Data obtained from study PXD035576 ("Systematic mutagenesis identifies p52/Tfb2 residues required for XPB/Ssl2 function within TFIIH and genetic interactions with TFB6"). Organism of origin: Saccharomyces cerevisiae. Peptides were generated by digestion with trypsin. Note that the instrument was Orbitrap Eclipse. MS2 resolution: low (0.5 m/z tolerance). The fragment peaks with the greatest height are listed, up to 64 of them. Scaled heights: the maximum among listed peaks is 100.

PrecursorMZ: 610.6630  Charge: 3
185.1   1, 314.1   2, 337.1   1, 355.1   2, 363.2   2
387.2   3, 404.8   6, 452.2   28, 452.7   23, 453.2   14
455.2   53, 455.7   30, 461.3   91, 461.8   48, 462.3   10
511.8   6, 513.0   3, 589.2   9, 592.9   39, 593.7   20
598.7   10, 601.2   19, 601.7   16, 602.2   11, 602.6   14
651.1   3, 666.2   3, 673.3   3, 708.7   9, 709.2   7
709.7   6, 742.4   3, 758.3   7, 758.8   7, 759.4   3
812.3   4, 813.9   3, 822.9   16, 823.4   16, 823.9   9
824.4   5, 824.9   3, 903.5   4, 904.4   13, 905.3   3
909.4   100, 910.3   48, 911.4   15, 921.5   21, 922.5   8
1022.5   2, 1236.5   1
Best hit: QKHSITLIPSENFTSK
Confidence: highly likely
Monoisotopic mass: 1828.9683 Da; Mass error: -0.6 ppm; Matched intensity: 50%; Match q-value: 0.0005; Residues whose order the peaks leave open: Q1-I5, T6-L7, S10-K16
Assignments:
mz,ion
404.8,b7++
452.2,b8-H2O++
455.2,y8++
461.3,b8++
511.8,y9++
812.3,y7
903.5,b8-H2O
904.4,b8-NH3
905.3,b8-NH3 M+1
909.4,y8
910.3,y8 M+1
921.5,b8
922.5,b8 M+1
1022.5,y9
1236.5,y11